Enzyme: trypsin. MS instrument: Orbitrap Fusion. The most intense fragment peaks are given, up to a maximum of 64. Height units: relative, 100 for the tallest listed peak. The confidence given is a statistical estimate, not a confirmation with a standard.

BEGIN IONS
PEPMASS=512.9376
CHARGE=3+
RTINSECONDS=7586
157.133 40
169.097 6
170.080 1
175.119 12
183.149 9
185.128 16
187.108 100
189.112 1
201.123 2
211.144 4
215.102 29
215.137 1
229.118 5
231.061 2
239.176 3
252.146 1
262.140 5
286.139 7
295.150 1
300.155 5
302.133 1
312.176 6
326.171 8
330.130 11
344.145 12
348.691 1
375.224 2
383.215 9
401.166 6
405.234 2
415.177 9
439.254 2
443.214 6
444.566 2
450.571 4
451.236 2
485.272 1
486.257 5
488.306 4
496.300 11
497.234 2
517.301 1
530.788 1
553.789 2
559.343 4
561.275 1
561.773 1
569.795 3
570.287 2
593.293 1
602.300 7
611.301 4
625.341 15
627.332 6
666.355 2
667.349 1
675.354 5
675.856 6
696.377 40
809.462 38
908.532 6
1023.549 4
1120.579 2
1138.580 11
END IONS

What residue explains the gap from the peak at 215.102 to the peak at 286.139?
Gap 71.037: alanine (A), residue mass 71.037.

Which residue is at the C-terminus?
It is arginine (R).

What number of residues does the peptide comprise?
Its length is 14 residues.

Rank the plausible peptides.
DVALDDVLAELAHR [firm, 99%]

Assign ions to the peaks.
175.119  y1
312.176  y2
383.215  y3
496.300  y4
625.341  y5
696.377  y6
348.691  y6²⁺
809.462  y7
405.234  y7²⁺
908.532  y8
1023.549  y9
1138.580  y10
569.795  y10²⁺
215.102  b2
286.139  b3
295.150  y2-NH3
1120.579  y10-H2O
561.275  y10-NH3²⁺
187.108  a2
157.133  int AL-CO
185.128  int AL
201.123  int LD-CO
229.118  int LD
231.061  int DD
300.155  int ALD
330.130  int DDV
344.145  int LDD
443.214  int LDDV
561.773  y10-NH3²⁺ isotope

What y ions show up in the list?
y1, y2, y3, y4, y5, y6, y7, y8, y9 and y10.